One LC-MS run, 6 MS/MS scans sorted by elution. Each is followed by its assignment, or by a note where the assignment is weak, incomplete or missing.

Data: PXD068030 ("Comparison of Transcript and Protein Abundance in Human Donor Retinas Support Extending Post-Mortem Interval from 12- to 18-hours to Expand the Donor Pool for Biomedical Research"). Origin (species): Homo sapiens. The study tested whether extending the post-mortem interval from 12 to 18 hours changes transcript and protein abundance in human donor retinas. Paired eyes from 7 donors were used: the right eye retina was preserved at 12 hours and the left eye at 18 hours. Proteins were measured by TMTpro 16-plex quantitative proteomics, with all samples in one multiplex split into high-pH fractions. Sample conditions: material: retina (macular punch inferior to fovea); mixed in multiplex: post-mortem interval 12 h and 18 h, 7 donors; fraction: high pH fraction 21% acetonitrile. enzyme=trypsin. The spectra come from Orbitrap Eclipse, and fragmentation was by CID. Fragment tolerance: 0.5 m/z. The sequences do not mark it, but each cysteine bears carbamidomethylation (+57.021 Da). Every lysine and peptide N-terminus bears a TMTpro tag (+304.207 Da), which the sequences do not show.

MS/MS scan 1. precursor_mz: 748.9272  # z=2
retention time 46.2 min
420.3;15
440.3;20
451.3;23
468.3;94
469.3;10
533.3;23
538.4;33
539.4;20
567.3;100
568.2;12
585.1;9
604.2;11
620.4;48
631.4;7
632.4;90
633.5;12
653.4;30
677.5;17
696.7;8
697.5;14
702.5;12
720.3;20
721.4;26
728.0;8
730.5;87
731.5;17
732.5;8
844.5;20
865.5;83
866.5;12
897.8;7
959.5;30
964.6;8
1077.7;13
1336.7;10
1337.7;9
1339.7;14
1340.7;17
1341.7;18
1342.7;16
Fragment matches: 420.3 -> b1+; 451.3 -> y1+; 533.3 -> b2+; 538.4 -> y2+; 632.4 -> b3+; 633.5 -> b3+ iso1; 653.4 -> y3+; 844.5 -> b5+; 865.5 -> y5+; 866.5 -> y5+ iso1; 959.5 -> b6+; 964.6 -> y6+; 1077.7 -> y7+
Call: DLVPDN[+0.9840]SK (0.99)

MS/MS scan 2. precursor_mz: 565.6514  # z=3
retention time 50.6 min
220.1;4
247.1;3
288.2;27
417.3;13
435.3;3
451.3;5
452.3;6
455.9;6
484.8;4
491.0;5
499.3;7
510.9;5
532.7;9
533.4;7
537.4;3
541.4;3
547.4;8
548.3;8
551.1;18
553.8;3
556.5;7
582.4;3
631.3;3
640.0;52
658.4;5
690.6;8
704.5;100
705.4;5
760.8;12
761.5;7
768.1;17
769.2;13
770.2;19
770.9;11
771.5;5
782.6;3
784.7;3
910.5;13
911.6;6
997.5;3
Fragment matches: 288.2 -> y2+; 417.3 -> y3+; 510.9 -> y8++; 532.7 -> y4+ or b6++; 556.5 -> b2-H2O+; 640.0 -> b8++; 704.5 -> b9++; 760.8 -> y6+ or b10++
Call: RLTPYEVDELR (0.99)

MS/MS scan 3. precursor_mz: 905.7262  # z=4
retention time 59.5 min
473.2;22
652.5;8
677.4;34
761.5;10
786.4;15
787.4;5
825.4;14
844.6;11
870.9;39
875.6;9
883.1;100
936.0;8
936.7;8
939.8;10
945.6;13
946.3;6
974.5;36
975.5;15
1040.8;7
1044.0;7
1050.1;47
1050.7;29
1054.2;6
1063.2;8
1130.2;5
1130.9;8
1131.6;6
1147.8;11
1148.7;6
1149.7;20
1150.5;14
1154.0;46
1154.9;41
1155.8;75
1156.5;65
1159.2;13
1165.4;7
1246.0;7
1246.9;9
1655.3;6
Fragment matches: 473.2 -> y5+; 652.5 -> b9++; 677.4 -> b4+; 761.5 -> y12++; 786.4 -> y8+; 787.4 -> y8+ iso1; 825.4 -> y20+++; 844.6 -> b17+++; 875.6 -> y14++; 883.1 -> b18+++; 936.0 -> b14++; 939.8 -> y15++ or b20-H2O+++; 945.6 -> b20+++; 974.5 -> y10+; 975.5 -> y10+ iso1; 1050.1 -> b16++; 1054.2 -> y17++; 1063.2 -> y27+++; 1147.8 -> b8+; 1148.7 -> b8+ iso1; 1149.7 -> b27+++; 1159.2 -> y19++
Call: EAATLEVERPLPMEVEKN[+0.9840]STPSEPGSGR (0.90)

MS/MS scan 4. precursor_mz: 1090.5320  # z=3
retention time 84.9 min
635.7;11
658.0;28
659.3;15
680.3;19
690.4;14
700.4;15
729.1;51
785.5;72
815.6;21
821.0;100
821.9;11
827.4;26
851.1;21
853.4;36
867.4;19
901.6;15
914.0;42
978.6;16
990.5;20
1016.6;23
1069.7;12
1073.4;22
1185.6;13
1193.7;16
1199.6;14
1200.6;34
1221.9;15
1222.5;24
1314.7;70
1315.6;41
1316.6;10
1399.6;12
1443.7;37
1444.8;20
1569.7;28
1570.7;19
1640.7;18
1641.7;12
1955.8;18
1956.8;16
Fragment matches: 635.7 -> b8++; 658.0 -> y8++; 680.3 -> y3+; 700.4 -> b9++; 729.1 -> b10++; 785.5 -> b11++; 815.6 -> y10++; 821.0 -> b12++; 827.4 -> y4+; 851.1 -> y11++; 914.0 -> b13++; 978.6 -> b14++; 990.5 -> y5+; 1199.6 -> y7-H2O+ or b7+; 1200.6 -> y7-NH3+; 1222.5 -> b18++; 1314.7 -> y8+; 1315.6 -> y8+ iso1; 1399.6 -> b9+; 1443.7 -> y9+; 1444.8 -> y9+ iso1; 1569.7 -> b11+; 1570.7 -> b11+ iso1; 1640.7 -> b12+; 1641.7 -> b12+ iso1; 1955.8 -> b14+; 1956.8 -> b14+ iso1
Call: SEQEEYEAEGIAWEPVQYFN[+0.9840]NK (0.50) / SEQEEYEAEGIAWEPVQYFNN[+0.9840]K (0.35)

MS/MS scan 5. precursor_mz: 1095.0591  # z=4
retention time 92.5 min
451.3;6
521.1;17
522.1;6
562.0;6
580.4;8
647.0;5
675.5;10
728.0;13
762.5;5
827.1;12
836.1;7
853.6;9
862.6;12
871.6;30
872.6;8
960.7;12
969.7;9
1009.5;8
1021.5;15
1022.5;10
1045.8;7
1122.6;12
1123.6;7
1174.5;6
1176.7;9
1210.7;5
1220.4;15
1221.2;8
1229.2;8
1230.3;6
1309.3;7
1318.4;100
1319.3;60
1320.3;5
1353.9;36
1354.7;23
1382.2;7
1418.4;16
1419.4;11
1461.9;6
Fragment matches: 451.3 -> y1+; 580.4 -> y2+; 675.5 -> y3-H2O+ or b11-H2O++; 728.0 -> b12++; 762.5 -> y4-H2O+; 836.1 -> b14++; 871.6 -> b15++; 960.7 -> y15++; 969.7 -> b17++; 1009.5 -> y7+; 1021.5 -> b7+; 1022.5 -> b7+ iso1; 1045.8 -> y17++; 1122.6 -> b8+; 1123.6 -> b8+ iso1; 1176.7 -> y19++; 1220.4 -> y20++ or b22-H2O++; 1229.2 -> b22++; 1309.3 -> y22-H2O++; 1318.4 -> y22++; 1353.9 -> y23++; 1418.4 -> y24++; 1461.9 -> y25++
Call: SITNSTLTSTGSSEAPVSFDGLPLEEEALEGDGSLEK at M+1 (0.90)

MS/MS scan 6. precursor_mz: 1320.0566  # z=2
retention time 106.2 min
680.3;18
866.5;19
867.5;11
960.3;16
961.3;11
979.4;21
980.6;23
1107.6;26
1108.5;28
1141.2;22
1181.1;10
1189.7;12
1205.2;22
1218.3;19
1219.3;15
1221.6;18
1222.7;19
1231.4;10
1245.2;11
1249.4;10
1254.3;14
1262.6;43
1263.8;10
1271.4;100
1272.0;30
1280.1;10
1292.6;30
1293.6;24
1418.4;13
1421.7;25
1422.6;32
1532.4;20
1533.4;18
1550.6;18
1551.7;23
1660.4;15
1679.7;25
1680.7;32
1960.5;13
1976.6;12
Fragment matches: 680.3 -> b3+; 866.5 -> b4+; 867.5 -> b4+ iso1; 960.3 -> y8+; 961.3 -> y8+ iso1; 979.4 -> b5+; 1107.6 -> b6+; 1218.3 -> y10+; 1219.3 -> y10+ iso1; 1221.6 -> b7+; 1249.4 -> y11-H3PO4+; 1271.4 -> p-H3PO4++; 1292.6 -> b8+; 1293.6 -> b8+ iso1; 1418.4 -> y12+; 1421.7 -> b9+; 1532.4 -> y13+; 1533.4 -> y13+ iso1; 1550.6 -> b10+; 1660.4 -> y14+; 1679.7 -> b11+; 1680.7 -> b11+ iso1
Call: FVEWLQNAEEESES[+79.9663]EGEEN (0.50) / FVEWLQNAEEES[+79.9663]ESEGEEN (0.45)